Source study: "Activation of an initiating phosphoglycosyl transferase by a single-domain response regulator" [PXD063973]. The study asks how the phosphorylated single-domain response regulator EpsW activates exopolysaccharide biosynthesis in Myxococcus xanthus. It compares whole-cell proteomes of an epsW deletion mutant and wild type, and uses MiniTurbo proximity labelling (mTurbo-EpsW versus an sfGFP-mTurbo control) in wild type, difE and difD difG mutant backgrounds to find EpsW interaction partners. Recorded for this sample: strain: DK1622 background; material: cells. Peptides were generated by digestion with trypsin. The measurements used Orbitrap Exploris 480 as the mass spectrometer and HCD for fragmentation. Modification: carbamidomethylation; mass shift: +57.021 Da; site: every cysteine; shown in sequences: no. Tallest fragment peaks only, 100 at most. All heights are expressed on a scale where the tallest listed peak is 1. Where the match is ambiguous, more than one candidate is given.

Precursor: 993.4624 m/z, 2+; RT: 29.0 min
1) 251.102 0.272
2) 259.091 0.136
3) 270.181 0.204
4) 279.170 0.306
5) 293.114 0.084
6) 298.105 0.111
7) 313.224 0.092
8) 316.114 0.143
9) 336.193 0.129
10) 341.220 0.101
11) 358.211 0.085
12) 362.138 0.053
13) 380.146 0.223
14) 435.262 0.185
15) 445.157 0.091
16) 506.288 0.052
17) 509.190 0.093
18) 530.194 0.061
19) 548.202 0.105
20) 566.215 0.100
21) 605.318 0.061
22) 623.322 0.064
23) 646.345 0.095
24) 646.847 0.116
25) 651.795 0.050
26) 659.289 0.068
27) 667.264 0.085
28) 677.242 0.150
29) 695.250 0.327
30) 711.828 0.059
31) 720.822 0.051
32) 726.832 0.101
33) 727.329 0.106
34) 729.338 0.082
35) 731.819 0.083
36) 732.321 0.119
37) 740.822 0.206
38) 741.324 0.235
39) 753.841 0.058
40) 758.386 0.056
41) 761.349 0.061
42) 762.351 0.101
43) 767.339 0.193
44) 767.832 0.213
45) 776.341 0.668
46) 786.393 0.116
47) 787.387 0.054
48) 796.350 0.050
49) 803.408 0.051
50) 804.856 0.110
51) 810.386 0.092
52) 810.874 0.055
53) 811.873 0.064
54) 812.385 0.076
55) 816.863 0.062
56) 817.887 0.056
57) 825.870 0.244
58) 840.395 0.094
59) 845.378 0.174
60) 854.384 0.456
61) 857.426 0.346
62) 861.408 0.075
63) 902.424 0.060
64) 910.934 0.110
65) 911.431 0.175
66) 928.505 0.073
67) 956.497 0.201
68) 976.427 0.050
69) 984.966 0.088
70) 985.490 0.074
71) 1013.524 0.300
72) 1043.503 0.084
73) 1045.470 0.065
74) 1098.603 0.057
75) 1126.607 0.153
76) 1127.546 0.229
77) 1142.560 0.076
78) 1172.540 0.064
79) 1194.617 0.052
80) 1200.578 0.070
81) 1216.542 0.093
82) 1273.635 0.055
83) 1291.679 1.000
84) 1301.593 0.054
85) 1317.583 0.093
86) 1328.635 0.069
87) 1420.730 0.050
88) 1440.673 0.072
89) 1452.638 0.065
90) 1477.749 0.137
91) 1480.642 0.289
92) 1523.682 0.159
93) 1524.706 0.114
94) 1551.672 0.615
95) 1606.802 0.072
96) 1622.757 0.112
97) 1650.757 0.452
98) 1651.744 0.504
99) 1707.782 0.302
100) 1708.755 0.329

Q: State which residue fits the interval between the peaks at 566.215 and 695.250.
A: gap=129.035; residue=glutamate (E); residue mass=129.043

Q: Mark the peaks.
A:
y2: 279.17
y3: 336.19
y4: 435.26
y5: 506.29
y11: 1194.62
y12: 1291.68
y12^2: 646.35
y13: 1420.73
y14: 1477.75
y15: 1606.80
b2: 251.10
b3: 380.15
b4: 509.19
b5: 566.22
b6: 695.25
b9: 1045.47
b11: 1216.54
b12: 1317.58
b12^2: 659.29
b13: 1480.64
b13^2: 740.82
b14: 1551.67
b14^2: 776.34
b15: 1650.76
b15^2: 825.87
b16: 1707.78
b16^2: 854.38
b17^2: 910.93
b3-H2O: 362.14
b5-H2O: 548.20
b6-H2O: 677.24
b13-H2O^2: 731.82
b13-NH3^2: 732.32
b14-H2O^2: 767.34
b14-NH3^2: 767.83
b15-H2O^2: 816.86
b16-H2O^2: 845.38
b17-NH3^2: 902.42
a13: 1452.64
a14: 1523.68
a15: 1622.76
precursor-NH3^2: 984.97
int(EE): 259.09
int(VGL): 270.18
int(YE): 293.11
int(EEG-H2O): 298.11
int(EEG): 316.11
int(AVGL): 341.22
int(EEGE): 445.16
y12^2 isotope: 646.85
b13^2 isotope: 741.32
b17^2 isotope: 911.43

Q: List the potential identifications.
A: SYEEGEPPRGNTYAVGLF
Reliability: confident, 99%

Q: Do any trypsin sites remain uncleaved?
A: The peptide has 1, after R9.